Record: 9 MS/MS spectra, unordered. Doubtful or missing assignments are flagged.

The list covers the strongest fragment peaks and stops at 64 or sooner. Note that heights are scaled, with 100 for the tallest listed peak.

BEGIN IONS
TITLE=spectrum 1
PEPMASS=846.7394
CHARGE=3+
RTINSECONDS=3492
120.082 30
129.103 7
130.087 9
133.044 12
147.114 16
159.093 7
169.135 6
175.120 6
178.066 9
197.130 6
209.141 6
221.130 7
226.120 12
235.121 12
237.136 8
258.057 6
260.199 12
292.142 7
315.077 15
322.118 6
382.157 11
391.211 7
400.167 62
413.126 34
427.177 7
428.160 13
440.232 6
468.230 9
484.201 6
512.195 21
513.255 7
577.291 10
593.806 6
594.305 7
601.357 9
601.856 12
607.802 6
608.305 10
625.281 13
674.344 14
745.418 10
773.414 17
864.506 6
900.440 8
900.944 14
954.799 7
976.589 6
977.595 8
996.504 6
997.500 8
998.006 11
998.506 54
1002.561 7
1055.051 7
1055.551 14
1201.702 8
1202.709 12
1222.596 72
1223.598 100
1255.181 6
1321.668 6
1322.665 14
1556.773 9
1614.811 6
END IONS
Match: not identified

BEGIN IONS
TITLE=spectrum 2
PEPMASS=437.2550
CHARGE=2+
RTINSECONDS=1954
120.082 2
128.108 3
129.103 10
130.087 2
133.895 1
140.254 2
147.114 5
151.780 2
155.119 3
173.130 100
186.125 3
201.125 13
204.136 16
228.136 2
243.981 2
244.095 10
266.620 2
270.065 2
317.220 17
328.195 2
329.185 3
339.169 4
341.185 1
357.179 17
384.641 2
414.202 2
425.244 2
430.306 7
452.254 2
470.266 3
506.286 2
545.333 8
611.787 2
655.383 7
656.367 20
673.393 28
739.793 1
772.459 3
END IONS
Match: TVQDILGK
Reliability: 0.99
Next best: none
Bond coverage: 7 of 7
Source protein: Engulfment and cell motility protein 1 (LOC113497273, A0A7E5VW33)
Matched peaks: 129.103 y1-H2O | 130.087 y1-NH3 | 147.114 y1 | 173.130 a2 | 186.125 y2-H2O | 201.125 b2 | 204.136 y2 | 228.136 int(VQ) | 244.095 int(QD) | 317.220 y3 | 328.195 y6-H2O++ | 329.185 b3 | 357.179 int(QDI) | 430.306 y4 | 470.266 int(QDIL) | 545.333 y5 | 655.383 y6-H2O | 656.367 y6-NH3 | 673.393 y6 | 772.459 y7

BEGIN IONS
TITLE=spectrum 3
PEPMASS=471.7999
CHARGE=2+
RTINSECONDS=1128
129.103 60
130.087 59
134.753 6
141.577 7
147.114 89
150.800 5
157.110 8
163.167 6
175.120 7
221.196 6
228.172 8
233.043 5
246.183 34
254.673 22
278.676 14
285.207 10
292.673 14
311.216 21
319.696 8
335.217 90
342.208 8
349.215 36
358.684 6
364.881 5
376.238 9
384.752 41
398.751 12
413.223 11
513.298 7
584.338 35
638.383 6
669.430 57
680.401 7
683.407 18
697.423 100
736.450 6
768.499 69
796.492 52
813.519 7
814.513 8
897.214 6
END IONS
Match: unidentified

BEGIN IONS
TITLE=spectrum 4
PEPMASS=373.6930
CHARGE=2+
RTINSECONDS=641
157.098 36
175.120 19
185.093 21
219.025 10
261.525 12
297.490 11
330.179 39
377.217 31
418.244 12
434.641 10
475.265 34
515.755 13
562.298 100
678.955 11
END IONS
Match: SPSGGSVR
Reliability: 0.90
Next best: none
Bond coverage: 5 of 7
Source protein: E3 ubiquitin-protein ligase (LOC113507692, A0A7E5WZW1)
Matched peaks: 157.098 a2 | 175.120 y1 | 185.093 b2 | 330.179 y7++ | 418.244 y4 | 475.265 y5 | 562.298 y6

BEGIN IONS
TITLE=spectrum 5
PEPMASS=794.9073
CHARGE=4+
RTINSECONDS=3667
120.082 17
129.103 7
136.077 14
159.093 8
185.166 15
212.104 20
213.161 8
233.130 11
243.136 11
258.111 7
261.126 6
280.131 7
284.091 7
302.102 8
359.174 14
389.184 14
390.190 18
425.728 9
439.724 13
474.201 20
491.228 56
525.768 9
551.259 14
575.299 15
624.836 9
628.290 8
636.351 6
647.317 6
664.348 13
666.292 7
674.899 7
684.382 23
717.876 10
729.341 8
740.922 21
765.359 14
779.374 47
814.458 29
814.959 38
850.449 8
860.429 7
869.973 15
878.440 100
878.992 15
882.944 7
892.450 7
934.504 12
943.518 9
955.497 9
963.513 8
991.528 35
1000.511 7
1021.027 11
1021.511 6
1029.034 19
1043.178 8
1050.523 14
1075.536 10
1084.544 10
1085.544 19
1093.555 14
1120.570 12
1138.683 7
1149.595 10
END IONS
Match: not identified

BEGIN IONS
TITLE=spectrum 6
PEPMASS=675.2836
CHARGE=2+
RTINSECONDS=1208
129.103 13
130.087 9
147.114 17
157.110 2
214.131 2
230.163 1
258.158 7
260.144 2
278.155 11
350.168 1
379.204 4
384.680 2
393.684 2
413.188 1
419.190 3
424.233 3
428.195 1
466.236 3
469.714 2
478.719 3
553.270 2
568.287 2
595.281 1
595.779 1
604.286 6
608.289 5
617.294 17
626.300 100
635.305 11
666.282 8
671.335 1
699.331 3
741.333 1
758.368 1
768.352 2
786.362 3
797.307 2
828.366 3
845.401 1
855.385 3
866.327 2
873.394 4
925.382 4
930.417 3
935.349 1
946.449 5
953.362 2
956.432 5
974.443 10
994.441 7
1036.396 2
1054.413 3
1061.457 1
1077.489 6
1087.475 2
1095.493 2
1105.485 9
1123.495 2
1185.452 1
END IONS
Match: no confident match

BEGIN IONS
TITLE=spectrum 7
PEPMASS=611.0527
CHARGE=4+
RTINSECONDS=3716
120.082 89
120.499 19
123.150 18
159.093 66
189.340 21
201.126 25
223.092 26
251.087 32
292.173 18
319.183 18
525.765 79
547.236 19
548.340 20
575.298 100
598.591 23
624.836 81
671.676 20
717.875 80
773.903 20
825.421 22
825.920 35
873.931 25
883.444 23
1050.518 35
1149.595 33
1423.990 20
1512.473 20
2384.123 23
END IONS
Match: not identified

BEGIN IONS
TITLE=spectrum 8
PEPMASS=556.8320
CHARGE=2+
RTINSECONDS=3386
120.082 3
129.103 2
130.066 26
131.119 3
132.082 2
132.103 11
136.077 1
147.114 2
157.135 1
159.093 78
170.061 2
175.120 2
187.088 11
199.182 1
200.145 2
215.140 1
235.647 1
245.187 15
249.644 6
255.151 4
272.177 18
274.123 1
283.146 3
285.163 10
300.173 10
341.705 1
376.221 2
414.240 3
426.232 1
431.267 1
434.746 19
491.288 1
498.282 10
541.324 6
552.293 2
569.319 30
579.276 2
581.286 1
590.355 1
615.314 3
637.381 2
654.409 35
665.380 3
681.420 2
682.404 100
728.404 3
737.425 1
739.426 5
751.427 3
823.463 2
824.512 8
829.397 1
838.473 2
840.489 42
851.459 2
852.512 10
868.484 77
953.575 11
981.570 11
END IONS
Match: unassigned

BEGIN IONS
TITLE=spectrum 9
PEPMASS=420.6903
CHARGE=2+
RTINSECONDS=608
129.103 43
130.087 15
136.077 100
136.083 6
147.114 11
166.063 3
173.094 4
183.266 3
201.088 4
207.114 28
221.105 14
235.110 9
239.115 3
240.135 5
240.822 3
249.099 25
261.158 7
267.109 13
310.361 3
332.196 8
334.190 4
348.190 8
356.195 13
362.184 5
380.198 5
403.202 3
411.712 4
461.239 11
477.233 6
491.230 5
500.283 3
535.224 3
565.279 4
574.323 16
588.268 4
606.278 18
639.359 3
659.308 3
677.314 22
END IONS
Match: YAEESNK
Reliability: 0.95
Next best: none
Bond coverage: 6 of 6
Source protein: Lamin-C-like (LOC113501742, A0A7E5WDM1)
Matched peaks: 129.103 y1-H2O | 130.087 y1-NH3 | 136.077 imm. Y | 147.114 y1 | 173.094 int(AE-CO) | 201.088 int(AE) | 207.114 a2 | 235.110 b2 | 261.158 y2 | 348.190 y3 | 477.233 y4 | 588.268 y5-H2O | 606.278 y5 | 659.308 y6-H2O | 677.314 y6

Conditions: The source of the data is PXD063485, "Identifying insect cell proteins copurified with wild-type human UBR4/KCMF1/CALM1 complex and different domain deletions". Sample from Trichoplusia ni. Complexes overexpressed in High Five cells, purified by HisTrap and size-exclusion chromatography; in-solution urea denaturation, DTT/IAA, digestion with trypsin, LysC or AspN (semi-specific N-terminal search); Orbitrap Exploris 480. Experimental condition: strain: High Five cells; material: purified recombinant human UBR4/KCMF1/CALM1 complex with copurified insect proteins; extract: HisTrap affinity and size-exclusion purification. Cleaved with trypsin. Spectra from Orbitrap Exploris 480, fragmentation method HCD.